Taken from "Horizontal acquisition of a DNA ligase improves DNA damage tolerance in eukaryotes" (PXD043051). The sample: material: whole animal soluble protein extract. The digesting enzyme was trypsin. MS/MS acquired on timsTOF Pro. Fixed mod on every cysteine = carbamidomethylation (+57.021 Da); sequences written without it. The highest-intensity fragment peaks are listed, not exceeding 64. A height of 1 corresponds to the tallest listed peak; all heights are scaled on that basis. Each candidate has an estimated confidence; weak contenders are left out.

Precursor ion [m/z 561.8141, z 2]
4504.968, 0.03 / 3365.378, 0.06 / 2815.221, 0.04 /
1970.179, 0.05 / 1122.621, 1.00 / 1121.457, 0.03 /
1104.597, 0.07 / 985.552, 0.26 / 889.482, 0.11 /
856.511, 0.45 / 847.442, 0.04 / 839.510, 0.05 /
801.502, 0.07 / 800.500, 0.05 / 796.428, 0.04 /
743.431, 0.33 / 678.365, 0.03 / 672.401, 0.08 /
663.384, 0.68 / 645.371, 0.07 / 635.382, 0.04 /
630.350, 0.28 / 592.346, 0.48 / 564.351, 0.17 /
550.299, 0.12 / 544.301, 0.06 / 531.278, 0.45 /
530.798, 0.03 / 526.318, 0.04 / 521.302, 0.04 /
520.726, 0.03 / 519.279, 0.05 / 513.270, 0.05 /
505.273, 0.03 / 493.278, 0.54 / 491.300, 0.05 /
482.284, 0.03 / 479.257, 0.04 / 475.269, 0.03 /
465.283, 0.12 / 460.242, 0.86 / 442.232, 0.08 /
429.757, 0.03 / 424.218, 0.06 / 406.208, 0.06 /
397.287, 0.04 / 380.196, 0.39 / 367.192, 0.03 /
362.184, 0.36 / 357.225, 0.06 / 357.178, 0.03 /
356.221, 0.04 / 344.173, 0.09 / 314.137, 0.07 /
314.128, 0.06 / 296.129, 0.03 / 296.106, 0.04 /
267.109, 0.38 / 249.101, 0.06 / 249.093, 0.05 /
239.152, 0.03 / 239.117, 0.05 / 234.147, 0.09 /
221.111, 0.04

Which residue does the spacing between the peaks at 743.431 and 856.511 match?
The interval measures 113.080 and matches leucine or isoleucine (L/I), residue mass 113.084.

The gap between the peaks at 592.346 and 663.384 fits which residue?
Gap: 71.038 | Match: alanine (A) | Residue mass: 71.037

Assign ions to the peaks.
1122.621 -> precursor, 460.242 -> y4, 663.384 -> b6, 493.278 -> b4, 592.346 -> b5, 856.511 -> y8, 531.278 -> y5, 380.196 -> b3, 267.109 -> b2, 362.184 -> b3-H2O, 743.431 -> y7, 630.350 -> y6, 985.552 -> y9, 564.351 -> a5, 465.283 -> a4, 889.482 -> b8, 234.147 -> y2, 442.232 -> y4-H2O, 314.137 -> int PES, 645.371 -> b6-H2O, 249.101 -> b2-H2O, 513.270 -> y5-H2O, 239.117 -> a2, 356.221 -> int EII, 475.269 -> b4-H2O

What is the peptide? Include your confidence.
HEIIVAPESK
Confidence: 0.99

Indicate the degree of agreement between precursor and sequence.
We calculate m/z 561.8113, so the error is +5.0 ppm.

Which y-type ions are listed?
y2, y4, y5, y6, y7, y8 and y9.

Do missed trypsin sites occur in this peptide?
None were missed.

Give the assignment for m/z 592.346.
m/z 592.346 represents b5, namely the first 5 residues (HEIIV), charge 1+.